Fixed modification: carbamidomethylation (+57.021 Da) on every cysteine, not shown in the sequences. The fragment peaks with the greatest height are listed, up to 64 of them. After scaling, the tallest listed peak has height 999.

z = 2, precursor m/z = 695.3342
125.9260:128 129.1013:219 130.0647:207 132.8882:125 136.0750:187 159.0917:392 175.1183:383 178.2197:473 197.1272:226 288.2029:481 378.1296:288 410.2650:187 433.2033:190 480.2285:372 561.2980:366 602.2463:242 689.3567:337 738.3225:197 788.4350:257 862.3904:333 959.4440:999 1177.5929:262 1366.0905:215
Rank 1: [Gln->pyro-Glu]-QLFDDVQKEER (prob. 99%)
Formula: C60H92N16O22 | Monoisotopic mass: 1388.6572 Da | Bonds covered: 5 of 10 | Source protein: Unconventional myosin-Vc (MYO5C, Q9NQX4) | Residues: 996-1006 | Organism: Homo sapiens
Fragment annotation: 175.1183 y1; 197.1272 a2; 378.1296 internal FDD; 433.2033 y3; 561.2980 y4; 602.2463 b5; 689.3567 y5

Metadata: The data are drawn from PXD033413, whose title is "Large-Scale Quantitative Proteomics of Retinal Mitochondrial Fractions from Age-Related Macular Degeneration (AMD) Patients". The material is from Homo sapiens. Sample conditions: material: retinal pigment epithelium, organelle-enriched fraction; clinical group: no AMD (Minnesota Grading System stage 1). Proteolytic enzyme: trypsin. The instrument used was Orbitrap Fusion Lumos.